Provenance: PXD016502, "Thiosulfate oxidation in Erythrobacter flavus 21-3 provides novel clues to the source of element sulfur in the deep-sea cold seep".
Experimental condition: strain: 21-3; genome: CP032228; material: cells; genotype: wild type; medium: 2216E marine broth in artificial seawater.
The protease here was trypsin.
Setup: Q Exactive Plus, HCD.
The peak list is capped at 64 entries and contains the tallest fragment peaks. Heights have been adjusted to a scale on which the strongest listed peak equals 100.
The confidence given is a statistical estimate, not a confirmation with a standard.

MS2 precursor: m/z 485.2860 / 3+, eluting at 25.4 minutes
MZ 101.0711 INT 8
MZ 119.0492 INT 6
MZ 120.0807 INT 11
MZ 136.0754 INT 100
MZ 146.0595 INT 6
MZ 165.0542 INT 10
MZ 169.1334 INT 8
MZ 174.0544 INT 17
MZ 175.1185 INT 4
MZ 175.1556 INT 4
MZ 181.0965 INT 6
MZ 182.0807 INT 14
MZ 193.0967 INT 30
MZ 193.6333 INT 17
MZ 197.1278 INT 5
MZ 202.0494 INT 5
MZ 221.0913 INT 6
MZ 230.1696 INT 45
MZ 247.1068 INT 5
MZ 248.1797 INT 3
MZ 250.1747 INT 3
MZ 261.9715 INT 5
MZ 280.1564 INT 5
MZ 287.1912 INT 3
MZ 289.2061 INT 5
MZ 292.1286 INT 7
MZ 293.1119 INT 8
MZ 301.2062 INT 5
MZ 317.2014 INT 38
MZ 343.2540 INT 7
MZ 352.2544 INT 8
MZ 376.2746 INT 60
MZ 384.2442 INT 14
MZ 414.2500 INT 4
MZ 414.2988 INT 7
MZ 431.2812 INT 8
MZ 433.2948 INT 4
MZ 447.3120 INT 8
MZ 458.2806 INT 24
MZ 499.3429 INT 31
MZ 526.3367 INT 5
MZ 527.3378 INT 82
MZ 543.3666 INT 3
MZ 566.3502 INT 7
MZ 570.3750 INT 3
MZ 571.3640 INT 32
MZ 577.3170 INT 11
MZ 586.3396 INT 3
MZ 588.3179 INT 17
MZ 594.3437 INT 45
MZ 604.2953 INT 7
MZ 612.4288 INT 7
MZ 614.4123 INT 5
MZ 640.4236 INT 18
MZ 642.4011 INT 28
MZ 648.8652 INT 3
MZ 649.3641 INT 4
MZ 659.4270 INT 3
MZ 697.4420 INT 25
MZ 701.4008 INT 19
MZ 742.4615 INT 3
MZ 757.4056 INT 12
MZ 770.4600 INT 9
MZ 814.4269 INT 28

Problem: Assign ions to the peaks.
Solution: 136.0754: imm(Y); 527.3378: b3; 376.2746: y1; 594.3437: y2; 230.1696: whole tag; 317.2014: b1; 499.3429: a3; 193.0967: internal GY-CO; 814.4269: y4; 697.4420: b5; 640.4236: b4; 757.4056: y3; 577.3170: y2-NH3; 612.4288: a4; 221.0913: internal GY; 289.2061: a1; 414.2500: b2

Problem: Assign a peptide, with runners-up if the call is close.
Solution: [+229.1629]-SPILGYW[+31.9898]K[+229.1629], 0.90

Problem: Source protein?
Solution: Glutathione S-transferase class-mu 26 kDa isozyme (P08515, Schistosoma japonicum), residues 2 to 9.

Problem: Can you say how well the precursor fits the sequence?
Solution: Compared with the calculated m/z (485.2867), the error amounts to -1.4 ppm.

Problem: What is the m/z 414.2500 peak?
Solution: m/z 414.2500 is b2: the first 2 residues (SP), charge 1+.

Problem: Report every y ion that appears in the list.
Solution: y1, y2, y3 and y4.